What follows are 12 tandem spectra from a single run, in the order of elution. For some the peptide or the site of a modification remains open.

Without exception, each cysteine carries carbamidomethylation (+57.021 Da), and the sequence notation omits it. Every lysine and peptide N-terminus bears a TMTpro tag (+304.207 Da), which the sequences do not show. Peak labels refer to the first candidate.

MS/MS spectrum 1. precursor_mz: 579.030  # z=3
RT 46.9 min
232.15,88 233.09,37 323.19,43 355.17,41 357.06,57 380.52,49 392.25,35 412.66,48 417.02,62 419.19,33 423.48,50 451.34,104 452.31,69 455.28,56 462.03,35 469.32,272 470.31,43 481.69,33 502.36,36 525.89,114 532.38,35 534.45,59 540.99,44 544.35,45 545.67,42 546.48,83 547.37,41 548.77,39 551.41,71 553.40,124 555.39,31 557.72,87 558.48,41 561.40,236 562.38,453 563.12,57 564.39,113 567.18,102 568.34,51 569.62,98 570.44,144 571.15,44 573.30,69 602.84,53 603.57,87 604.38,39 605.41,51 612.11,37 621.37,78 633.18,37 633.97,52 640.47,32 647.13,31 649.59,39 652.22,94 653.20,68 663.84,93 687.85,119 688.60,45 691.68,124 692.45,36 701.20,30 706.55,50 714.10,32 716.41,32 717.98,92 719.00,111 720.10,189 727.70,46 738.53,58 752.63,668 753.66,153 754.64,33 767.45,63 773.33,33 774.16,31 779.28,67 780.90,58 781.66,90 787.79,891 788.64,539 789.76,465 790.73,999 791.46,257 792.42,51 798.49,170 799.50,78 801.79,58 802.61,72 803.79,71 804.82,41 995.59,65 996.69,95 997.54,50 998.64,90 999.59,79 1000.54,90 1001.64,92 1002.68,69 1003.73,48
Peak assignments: 232.15 y2, 392.25 b1, 469.32 b3^2, 546.48 b5^2, 687.85 b8^2, 752.63 b9^2, 798.49 y8, 799.50 y8 M+1
Peptide: SKLPGIVAEGR
Confidence: 0.75

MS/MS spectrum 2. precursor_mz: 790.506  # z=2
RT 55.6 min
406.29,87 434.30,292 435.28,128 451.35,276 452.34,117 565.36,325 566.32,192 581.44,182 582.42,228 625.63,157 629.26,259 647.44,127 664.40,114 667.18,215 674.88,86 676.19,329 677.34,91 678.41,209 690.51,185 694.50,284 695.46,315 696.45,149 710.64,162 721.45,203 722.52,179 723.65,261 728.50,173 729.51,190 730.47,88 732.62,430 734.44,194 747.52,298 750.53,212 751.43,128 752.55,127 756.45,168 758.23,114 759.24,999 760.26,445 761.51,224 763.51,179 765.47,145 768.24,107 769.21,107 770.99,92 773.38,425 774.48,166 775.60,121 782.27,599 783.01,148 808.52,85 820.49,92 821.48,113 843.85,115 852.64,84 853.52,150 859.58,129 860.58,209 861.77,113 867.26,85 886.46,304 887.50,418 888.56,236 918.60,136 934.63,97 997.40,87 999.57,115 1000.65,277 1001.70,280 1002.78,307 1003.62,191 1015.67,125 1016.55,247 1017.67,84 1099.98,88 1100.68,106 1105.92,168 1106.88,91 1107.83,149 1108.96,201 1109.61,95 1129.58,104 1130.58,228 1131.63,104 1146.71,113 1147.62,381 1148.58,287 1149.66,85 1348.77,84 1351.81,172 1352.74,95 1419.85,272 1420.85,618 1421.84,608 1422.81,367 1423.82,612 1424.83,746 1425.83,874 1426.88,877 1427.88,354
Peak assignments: 406.29 b1, 434.30 y1-17, 451.35 y1, 452.34 y1 M+1, 565.36 y2, 629.26 b3-18, 647.44 b3, 664.40 y3, 721.45 y4, 820.49 y5, 859.58 b5, 1015.67 b7, 1129.58 b8
Peptide: TQILVGVNK
Confidence: 0.90
Monoisotopic mass: 1578.9954 Da | Bonds covered: 7 of 8 | Taxon: Homo sapiens

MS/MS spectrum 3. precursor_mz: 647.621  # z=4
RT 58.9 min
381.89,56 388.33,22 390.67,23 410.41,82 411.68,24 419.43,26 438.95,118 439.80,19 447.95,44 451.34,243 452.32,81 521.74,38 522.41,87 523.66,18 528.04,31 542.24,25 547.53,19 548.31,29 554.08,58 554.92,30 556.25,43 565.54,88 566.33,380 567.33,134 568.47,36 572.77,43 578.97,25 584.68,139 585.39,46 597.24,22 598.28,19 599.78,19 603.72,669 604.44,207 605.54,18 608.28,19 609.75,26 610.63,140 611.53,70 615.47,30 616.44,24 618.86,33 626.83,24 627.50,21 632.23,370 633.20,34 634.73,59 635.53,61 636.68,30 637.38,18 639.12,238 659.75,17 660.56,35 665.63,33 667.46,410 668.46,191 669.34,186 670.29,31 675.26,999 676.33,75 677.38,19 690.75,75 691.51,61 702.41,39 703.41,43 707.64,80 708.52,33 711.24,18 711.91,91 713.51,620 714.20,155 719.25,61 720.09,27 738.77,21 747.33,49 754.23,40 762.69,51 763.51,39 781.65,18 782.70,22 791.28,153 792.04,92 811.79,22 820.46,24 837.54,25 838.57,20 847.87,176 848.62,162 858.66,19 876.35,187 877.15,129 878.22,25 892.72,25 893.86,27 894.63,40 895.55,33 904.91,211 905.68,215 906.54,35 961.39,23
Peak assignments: 451.34 y1, 452.32 y1 M+1, 565.54 b13^3, 566.33 y2, 567.33 y2 M+1, 584.68 b14^3, 603.72 b15^3, 610.63 b8^2, 667.46 y3, 668.46 y3 M+1, 713.51 b18^3, 791.28 b12^2, 837.54 y5, 847.87 b13^2, 876.35 b14^2, 904.91 b15^2
Peptide: HRPQVAIICGSGLGGLTDK
Confidence: 0.99
Monoisotopic mass: 2586.4561 Da | Bonds covered: 8 of 18 | Taxon: Homo sapiens

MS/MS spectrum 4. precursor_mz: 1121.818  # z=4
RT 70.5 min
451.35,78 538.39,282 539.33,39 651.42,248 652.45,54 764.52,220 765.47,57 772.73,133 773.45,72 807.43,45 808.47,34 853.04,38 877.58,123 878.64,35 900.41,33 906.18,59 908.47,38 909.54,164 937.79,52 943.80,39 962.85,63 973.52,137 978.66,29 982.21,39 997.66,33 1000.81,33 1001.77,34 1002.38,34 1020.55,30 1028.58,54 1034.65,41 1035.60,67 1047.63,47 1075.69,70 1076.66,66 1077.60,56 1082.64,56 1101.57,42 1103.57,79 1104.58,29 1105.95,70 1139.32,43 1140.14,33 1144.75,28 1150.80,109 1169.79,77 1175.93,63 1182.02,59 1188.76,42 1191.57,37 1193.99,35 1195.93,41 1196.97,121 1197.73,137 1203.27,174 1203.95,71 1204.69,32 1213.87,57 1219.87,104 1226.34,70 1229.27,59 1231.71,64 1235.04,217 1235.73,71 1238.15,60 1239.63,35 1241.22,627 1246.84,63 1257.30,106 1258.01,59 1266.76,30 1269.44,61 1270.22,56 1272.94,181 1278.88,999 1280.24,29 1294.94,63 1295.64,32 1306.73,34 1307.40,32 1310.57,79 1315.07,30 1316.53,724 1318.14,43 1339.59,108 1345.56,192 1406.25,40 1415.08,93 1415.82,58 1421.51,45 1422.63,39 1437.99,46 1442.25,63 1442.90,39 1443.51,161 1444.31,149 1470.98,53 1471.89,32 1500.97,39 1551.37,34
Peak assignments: 451.35 y1, 538.39 y2, 539.33 y2 M+1, 651.42 y3, 652.45 y3 M+1, 764.52 y4, 765.47 y4 M+1, 772.73 b7^2, 877.58 y5, 878.64 y5 M+1, 909.54 b9^2, 973.52 b10^2, 978.66 y6, 1035.60 y7, 1150.80 b26^3, 1203.27 b28^3, 1239.63 y9, 1241.22 b29^3, 1278.88 b30^3, 1316.53 b31^3, 1345.56 b32^3, 1415.08 b18^2, 1443.51 b19^2
Peptide: KECENCDCLQGFQLTHSLGGGTGSGM[Oxidation]GTLLISK
Confidence: 0.99
Monoisotopic mass: 4483.2426 Da | Bonds covered: 13 of 32 | Taxon: Homo sapiens

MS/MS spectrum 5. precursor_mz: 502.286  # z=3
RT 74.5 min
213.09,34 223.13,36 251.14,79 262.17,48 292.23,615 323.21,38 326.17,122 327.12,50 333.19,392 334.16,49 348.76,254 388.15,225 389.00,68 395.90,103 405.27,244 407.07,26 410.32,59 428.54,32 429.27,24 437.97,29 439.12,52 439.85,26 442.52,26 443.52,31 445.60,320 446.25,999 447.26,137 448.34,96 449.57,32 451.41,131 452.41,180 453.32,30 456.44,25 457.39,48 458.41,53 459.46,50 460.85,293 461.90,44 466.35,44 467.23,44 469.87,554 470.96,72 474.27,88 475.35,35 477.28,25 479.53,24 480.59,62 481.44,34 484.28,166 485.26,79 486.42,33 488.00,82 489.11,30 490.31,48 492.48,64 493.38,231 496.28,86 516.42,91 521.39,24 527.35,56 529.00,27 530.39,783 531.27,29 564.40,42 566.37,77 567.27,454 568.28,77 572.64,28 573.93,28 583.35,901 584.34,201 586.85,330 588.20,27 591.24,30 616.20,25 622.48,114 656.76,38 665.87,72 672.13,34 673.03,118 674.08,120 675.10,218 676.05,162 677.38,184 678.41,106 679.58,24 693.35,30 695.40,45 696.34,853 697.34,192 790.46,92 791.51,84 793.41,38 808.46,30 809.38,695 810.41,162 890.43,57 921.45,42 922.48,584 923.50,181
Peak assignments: 262.17 y2, 292.23 y5^2, 333.19 y3, 348.76 y6^2 or b3^2, 405.27 y7^2, 446.25 y4, 447.26 y4 M+1, 460.85 y8-18^2, 469.87 y8^2, 496.28 precursor-18^3, 530.39 b6^2, 567.27 b2, 568.28 b2 M+1, 583.35 y5, 584.34 y5 M+1, 586.85 b7^2, 622.48 b8^2, 665.87 b9^2, 696.34 y6 or b3, 809.38 b4 or y7, 922.48 b5, 923.50 b5 M+1
Peptide: FDELLHLASR
Confidence: 0.99
Monoisotopic mass: 1503.8370 Da | Bonds covered: 7 of 9 | Taxon: Homo sapiens

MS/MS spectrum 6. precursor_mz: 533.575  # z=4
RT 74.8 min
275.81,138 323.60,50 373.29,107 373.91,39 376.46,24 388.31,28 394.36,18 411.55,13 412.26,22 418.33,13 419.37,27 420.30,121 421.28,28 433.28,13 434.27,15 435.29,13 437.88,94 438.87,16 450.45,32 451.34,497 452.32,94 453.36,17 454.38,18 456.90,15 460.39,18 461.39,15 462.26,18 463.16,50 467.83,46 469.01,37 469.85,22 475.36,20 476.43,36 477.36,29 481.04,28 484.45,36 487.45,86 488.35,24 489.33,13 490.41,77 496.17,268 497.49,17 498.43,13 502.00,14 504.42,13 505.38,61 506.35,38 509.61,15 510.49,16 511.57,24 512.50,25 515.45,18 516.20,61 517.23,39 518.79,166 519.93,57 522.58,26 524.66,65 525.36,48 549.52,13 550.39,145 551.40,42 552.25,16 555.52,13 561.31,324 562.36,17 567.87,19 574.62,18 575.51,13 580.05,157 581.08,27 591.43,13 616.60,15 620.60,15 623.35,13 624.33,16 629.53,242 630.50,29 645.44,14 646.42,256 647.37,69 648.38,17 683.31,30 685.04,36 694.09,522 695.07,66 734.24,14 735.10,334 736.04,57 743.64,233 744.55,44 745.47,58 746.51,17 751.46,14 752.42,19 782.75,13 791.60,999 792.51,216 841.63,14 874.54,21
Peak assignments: 275.81 y2^2, 373.29 b4^2, 420.30 b1, 421.28 b1 M+1, 437.88 b5^2, 451.34 y1, 452.32 y1 M+1, 487.45 b6^2, 496.17 y10^3, 505.38 a2, 550.39 y2, 551.40 y2 M+1, 580.05 y7^2, 629.53 y8^2, 646.42 b3, 647.37 b3 M+1, 694.09 y9^2, 735.10 b10^2, 743.64 y10^2, 745.47 b4, 746.51 b4 M+1, 791.60 b11^2, 874.54 b5
Peptide: DILVEVNHPFIVK
Confidence: 0.99
Monoisotopic mass: 2130.2698 Da | Bonds covered: 8 of 12

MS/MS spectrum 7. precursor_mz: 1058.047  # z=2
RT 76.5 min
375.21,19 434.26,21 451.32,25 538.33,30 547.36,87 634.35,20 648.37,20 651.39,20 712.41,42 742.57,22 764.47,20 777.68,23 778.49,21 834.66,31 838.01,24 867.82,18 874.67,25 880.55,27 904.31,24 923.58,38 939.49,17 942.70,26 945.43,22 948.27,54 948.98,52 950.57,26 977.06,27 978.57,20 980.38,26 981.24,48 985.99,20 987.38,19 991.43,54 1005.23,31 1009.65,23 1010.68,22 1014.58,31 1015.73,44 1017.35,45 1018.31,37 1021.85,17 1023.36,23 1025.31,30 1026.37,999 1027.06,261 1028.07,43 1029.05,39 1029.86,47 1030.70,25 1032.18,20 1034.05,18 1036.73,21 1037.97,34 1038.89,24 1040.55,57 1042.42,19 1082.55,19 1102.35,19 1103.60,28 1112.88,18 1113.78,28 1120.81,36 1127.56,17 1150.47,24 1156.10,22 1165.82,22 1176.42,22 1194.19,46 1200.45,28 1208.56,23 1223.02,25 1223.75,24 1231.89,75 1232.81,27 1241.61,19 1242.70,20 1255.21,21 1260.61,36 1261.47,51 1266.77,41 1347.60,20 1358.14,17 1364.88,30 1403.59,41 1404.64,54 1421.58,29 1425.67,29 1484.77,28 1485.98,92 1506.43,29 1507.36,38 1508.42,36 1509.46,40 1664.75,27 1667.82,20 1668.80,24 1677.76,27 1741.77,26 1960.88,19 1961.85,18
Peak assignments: 375.21 y3, 712.41 b3, 939.49 b6, 1026.37 b7, 1176.42 y10, 1403.59 y13
Peptide: M[Oxidation]FIGGLSWQTSPDSLR
Confidence: 0.40

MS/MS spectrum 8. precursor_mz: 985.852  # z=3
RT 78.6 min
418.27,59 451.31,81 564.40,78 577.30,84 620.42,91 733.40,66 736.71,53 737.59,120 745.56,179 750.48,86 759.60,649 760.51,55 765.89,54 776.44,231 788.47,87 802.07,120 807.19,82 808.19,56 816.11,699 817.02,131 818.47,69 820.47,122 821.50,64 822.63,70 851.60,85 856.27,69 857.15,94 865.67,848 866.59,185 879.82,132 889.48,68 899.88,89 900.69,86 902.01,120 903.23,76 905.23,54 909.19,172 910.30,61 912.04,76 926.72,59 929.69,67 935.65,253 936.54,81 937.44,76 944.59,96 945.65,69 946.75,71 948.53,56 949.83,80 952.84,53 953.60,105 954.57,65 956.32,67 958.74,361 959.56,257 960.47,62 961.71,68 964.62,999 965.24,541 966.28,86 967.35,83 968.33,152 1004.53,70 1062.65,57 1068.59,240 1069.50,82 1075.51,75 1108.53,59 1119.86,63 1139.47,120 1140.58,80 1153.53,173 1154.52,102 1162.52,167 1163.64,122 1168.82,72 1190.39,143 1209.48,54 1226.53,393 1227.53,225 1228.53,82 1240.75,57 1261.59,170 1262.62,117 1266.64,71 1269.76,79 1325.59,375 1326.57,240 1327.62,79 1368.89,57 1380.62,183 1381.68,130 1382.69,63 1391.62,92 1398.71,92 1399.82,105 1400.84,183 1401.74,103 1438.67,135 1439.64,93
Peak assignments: 418.27 b1, 577.30 y5, 620.42 b3, 733.40 y7, 759.60 b11^2, 788.47 y15^2, 816.11 b12^2, 818.47 b5, 820.47 y8, 821.50 y8 M+1, 865.67 b13^2, 899.88 b14-18^2, 902.01 y17^2, 909.19 b14^2, 935.65 b15-18^2, 944.59 b15^2, 1068.59 b17^2 or y10, 1139.47 y11, 1153.53 b8, 1154.52 b8 M+1, 1190.39 b20^2, 1209.48 y12-17, 1226.53 y12, 1227.53 y12 M+1, 1240.75 b21^2, 1266.64 b9, 1269.76 y24^2, 1325.59 y13, 1326.57 y13 M+1, 1380.62 b10, 1381.68 b10 M+1, 1391.62 b24^2, 1438.67 y14, 1439.64 y14 M+1
Peptide: LTTPTYGDLNHLVSATM[Oxidation]SGVTTSLR
Confidence: 0.99
Monoisotopic mass: 2954.5344 Da | Bonds covered: 16 of 24 | Taxon: Homo sapiens

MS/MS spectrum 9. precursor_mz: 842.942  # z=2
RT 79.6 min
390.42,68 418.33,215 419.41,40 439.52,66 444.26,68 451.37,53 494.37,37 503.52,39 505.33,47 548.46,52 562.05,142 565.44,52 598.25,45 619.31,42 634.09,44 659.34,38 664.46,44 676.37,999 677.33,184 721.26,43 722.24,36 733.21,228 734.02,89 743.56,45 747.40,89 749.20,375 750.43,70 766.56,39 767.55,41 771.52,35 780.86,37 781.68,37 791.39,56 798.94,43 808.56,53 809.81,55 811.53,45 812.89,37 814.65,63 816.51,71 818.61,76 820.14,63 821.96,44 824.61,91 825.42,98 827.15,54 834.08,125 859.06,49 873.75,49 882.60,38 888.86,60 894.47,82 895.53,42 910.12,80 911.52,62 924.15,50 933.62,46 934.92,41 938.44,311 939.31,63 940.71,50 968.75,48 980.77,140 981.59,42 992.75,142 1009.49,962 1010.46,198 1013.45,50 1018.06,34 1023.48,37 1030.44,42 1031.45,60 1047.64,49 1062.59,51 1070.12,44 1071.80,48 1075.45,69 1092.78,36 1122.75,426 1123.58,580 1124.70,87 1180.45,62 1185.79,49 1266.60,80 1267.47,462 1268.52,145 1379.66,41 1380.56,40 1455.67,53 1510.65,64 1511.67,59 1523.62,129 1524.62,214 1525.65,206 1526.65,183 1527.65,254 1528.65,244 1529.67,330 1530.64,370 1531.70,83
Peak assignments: 418.33 b1, 419.41 b1 M+1, 505.33 b2, 619.31 b3, 659.34 y5-17, 676.37 y5, 677.33 y5 M+1, 747.40 b4, 791.39 y6, 834.08 precursor-18^2, 894.47 b5, 895.53 b5 M+1, 938.44 y7, 939.31 y7 M+1, 1009.49 b6, 1010.46 b6 M+1, 1180.45 y9, 1266.60 b8, 1267.47 y10, 1268.52 y10 M+1, 1379.66 b9, 1380.56 b9 M+1
Peptide: ISNQFDWALMR
Confidence: 0.99
Monoisotopic mass: 1683.8728 Da | Bonds covered: 8 of 10 | Taxon: Homo sapiens

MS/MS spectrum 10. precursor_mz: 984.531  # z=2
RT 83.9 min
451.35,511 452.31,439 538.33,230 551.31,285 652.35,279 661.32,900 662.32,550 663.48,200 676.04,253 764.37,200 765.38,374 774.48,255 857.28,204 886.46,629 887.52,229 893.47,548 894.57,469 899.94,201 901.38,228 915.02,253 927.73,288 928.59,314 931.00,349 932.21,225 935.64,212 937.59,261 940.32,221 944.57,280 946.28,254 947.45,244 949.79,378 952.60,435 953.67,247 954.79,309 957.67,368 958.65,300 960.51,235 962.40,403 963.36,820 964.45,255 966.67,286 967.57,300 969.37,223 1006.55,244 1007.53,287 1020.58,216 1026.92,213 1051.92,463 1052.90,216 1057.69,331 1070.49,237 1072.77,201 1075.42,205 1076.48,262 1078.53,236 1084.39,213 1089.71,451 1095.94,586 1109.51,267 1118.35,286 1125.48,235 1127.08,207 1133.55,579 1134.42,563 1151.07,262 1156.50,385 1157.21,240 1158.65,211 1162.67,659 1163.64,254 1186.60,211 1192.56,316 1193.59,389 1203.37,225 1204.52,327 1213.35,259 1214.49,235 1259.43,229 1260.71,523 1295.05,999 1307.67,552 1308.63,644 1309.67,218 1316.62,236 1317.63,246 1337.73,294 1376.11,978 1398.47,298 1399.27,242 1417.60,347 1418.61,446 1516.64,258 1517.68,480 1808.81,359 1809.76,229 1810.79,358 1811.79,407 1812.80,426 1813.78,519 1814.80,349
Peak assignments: 538.33 y9^2, 551.31 b2, 652.35 b3, 661.32 y6, 765.38 b4, 893.47 b5, 962.40 y8, 1006.55 b6, 1075.42 y9, 1186.60 y10-17, 1192.56 b7, 1203.37 y10, 1307.67 b8, 1316.62 y11, 1317.63 y11 M+1, 1417.60 y12, 1516.64 y13
Peptide: FVTLQIWDTAGQER
Confidence: 0.85
Monoisotopic mass: 1967.0437 Da | Bonds covered: 8 of 13 | Taxon: Homo sapiens

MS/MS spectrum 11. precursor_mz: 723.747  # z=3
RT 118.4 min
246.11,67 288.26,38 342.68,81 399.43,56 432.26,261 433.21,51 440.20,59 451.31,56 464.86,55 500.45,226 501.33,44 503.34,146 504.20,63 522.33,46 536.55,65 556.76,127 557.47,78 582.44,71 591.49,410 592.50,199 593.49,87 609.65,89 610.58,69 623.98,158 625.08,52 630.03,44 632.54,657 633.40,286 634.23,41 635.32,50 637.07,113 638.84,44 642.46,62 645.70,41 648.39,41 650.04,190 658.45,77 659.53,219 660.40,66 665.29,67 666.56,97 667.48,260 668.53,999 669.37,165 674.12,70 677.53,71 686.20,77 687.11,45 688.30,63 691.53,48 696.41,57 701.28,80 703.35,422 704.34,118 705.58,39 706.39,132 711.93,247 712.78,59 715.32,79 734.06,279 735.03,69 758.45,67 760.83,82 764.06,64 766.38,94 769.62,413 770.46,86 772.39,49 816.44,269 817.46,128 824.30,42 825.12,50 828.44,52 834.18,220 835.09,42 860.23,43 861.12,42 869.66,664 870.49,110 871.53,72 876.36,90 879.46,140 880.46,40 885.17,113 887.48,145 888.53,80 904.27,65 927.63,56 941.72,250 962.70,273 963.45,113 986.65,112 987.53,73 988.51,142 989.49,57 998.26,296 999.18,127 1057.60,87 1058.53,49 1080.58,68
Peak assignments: 288.26 y2, 342.68 b3^2, 500.45 b6^2, 556.76 b7^2, 650.04 b9^2, 706.39 b10^2, 758.45 y6, 764.06 b11^2, 828.44 b12^2, 885.17 b13^2, 941.72 b14^2, 986.65 y8, 987.53 y8 M+1, 998.26 b15^2, 1057.60 y9, 1058.53 y9 M+1
Peptide: EHLLMALADLDELLIR
Confidence: 0.99
Monoisotopic mass: 2168.2200 Da | Bonds covered: 11 of 15 | Taxon: Homo sapiens

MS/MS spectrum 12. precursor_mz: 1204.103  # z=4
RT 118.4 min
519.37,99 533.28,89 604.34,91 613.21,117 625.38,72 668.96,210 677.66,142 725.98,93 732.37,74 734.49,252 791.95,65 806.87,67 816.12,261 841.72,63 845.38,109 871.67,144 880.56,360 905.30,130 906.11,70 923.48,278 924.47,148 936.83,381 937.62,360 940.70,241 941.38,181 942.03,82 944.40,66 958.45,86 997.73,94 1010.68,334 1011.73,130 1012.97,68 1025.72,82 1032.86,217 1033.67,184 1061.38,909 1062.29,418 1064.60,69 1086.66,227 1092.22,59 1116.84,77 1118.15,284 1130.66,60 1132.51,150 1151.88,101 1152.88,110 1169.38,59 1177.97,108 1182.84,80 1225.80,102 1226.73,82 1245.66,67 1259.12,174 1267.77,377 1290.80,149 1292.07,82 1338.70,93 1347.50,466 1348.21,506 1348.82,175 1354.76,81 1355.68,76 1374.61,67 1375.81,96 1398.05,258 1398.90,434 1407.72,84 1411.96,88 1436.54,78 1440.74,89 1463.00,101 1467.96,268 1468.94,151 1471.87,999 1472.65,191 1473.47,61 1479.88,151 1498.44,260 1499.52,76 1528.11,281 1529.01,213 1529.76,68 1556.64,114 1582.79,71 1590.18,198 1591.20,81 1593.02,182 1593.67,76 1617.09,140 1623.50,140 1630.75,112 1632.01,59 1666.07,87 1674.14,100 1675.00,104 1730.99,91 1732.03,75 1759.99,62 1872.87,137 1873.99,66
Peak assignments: 533.28 y4 or b2, 732.37 y6, 845.38 y7 or y24^3, 880.56 b12^2, 905.30 y16^2, 923.48 b5, 924.47 b5 M+1, 940.70 y17^2 or y8-18, 958.45 y8, 1010.68 b6, 1011.73 b6 M+1, 1032.86 y19^2, 1061.38 y20^2, 1130.66 y10, 1225.80 b8, 1226.73 b8 M+1, 1347.50 y25^2 or b20^2, 1354.76 b9, 1375.81 b21^2, 1398.05 y26^2, 1467.96 b10 or b23^2, 1528.11 y28^2, 1617.09 b26^2, 1630.75 b11, 1674.14 y30^2, 1759.99 b12, 1872.87 b13, 1873.99 b13 M+1
Peptide: DLYQVSNTELYEIFTCLGELGAIAQVHAENGDIIAQEQTR
Confidence: 0.90
Monoisotopic mass: 4812.3877 Da | Bonds covered: 16 of 39 | Taxon: Homo sapiens

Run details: The sample was obtained from Homo sapiens. Recorded for this sample: material: retina (macular punch inferior to fovea); mixed in multiplex: post-mortem interval 12 h and 18 h, 7 donors; fraction: high pH fraction 31% acetonitrile. The protease used was trypsin. Setup: Orbitrap Eclipse, CID. Fragment tolerance: 0.5 m/z.